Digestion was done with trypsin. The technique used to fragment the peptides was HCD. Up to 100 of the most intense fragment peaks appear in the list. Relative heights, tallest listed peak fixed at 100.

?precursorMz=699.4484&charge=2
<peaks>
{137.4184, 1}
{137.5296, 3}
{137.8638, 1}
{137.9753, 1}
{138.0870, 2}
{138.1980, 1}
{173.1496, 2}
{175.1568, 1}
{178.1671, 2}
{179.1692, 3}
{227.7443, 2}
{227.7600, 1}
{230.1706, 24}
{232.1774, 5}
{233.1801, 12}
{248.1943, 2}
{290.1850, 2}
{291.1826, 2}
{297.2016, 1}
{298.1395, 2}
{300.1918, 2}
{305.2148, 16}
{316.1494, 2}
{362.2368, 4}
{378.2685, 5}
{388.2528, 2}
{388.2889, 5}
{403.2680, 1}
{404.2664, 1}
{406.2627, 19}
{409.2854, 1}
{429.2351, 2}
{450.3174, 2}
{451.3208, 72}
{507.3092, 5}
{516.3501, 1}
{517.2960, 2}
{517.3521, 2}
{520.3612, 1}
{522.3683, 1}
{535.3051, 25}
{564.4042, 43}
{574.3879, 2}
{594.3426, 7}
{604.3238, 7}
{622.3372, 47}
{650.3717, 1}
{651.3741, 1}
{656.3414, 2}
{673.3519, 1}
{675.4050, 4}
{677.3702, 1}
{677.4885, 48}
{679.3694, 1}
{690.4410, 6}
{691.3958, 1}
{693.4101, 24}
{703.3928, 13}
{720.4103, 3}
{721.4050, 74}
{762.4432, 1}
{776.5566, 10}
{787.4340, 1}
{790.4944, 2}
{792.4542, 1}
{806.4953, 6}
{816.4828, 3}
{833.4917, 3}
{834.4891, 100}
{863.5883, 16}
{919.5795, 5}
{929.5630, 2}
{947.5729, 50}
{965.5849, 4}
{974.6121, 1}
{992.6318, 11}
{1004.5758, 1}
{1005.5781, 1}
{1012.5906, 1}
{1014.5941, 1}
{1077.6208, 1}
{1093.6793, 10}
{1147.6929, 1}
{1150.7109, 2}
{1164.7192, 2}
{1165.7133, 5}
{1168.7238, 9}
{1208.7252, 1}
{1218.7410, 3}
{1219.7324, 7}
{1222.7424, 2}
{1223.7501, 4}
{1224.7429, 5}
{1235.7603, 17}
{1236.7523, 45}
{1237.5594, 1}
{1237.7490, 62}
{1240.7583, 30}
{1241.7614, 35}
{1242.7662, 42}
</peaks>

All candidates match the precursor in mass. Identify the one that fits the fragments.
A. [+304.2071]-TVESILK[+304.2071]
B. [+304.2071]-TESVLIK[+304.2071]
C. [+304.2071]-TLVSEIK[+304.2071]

(B)

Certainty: 99%
Assignments: internal-ESV-H2O at 298.1395 | internal-SVL at 300.1918 | tag ion at 305.2148 | internal-ESV at 316.1494 | a1 at 378.2685 | b1 at 406.2627 | internal-ESVL at 429.2351 | y1 at 451.3208 | a2 at 507.3092 | b2-H2O at 517.2960 | b2 at 535.3051 | y2 at 564.4042 | a3 at 594.3426 | b3-H2O at 604.3238 | b3 at 622.3372 | y3 at 677.4885 | p-H2O++ at 690.4410 | a4 at 693.4101 | b4-H2O at 703.3928 | b4 at 721.4050 | y4 at 776.5566 | a5 at 806.4953 | b5-H2O at 816.4828 | b5 at 834.4891 | y5 at 863.5883 | a6 at 919.5795 | b6-H2O at 929.5630 | b6 at 947.5729 | y6-H2O at 974.6121 | y6 at 992.6318